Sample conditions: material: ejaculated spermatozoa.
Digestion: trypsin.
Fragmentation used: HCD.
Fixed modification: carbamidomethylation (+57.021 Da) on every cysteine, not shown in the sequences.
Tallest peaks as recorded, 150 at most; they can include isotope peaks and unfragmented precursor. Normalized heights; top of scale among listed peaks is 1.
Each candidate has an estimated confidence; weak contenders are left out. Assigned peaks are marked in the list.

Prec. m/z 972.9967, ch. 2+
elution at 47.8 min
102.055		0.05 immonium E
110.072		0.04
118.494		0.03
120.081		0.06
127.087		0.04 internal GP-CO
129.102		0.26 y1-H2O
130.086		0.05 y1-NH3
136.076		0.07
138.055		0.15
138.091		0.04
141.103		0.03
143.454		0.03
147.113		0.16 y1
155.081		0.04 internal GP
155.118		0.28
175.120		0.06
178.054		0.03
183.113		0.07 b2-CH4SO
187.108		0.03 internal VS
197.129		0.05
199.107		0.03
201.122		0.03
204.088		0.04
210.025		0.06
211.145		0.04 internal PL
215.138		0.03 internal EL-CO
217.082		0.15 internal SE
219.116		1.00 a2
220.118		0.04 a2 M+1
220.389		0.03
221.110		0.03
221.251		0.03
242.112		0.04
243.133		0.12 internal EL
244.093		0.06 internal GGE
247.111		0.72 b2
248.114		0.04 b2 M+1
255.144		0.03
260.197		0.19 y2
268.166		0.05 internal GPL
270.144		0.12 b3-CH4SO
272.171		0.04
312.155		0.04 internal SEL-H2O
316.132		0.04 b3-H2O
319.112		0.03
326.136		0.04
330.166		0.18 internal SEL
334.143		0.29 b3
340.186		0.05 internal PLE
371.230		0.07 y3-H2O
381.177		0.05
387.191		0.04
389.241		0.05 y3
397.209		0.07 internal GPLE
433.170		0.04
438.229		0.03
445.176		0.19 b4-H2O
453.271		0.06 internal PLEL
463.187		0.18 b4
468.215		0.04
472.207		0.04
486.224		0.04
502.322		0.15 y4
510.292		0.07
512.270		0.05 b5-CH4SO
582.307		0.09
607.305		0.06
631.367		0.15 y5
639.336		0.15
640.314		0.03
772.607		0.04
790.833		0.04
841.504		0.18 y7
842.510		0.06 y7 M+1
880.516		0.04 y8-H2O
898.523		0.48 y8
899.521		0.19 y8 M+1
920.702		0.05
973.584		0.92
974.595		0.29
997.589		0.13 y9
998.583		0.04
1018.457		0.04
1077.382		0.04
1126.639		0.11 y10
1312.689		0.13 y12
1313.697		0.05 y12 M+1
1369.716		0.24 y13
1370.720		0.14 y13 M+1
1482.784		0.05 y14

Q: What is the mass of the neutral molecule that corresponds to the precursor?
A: 1943.979 Da, calculated as (m/z − 1.00728) × 2.

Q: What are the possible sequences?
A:
1) M[Oxidation]VSELGGEEVGPLELEIK, 0.99

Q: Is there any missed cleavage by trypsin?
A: There are none.